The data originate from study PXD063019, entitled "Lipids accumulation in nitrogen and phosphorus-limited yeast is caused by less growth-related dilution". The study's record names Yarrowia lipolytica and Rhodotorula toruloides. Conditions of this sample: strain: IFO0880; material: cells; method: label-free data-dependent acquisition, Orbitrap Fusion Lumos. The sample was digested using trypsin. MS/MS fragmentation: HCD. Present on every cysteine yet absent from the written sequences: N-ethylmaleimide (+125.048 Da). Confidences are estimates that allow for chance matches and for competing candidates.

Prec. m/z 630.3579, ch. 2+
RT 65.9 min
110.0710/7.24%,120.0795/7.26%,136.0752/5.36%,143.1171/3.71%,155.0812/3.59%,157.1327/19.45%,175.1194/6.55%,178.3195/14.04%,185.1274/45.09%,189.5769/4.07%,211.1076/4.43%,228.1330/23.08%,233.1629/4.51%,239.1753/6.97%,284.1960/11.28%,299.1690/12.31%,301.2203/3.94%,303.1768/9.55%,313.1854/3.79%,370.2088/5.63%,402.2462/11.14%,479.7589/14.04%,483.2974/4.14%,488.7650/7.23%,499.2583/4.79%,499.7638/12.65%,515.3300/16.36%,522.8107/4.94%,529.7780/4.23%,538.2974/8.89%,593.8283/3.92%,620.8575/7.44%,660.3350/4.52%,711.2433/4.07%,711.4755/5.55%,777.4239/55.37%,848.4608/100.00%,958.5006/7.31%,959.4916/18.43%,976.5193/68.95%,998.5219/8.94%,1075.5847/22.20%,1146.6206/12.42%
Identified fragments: 120.0795 is imm. F | 157.1327 is a2 | 175.1194 is y1 | 185.1274 is b2 | 228.1330 is internal VQ | 284.1960 is b3 | 299.1690 is internal AVQ | 303.1768 is y2 | 370.2088 is internal AVQA | 402.2462 is y3 | 479.7589 is y8-H2O^2+ | 483.2974 is b5 | 488.7650 is y8^2+ | 515.3300 is y4 | 529.7780 is y9-NH3^2+ | 538.2974 is y9^2+ | 777.4239 is y6 | 848.4608 is y7 | 958.5006 is y8-H2O | 959.4916 is y8-NH3 | 976.5193 is y8 | 1075.5847 is y9 | 1146.6206 is y10
Hits:
1. IAVQAFDIVQR (confident)
Chemical formula: C57H94N16O16
Mass error: -1.7 ppm
Intensity explained: 81%
Backbone bonds with an ion: 9 of 10
Observed mass: 1258.701 Da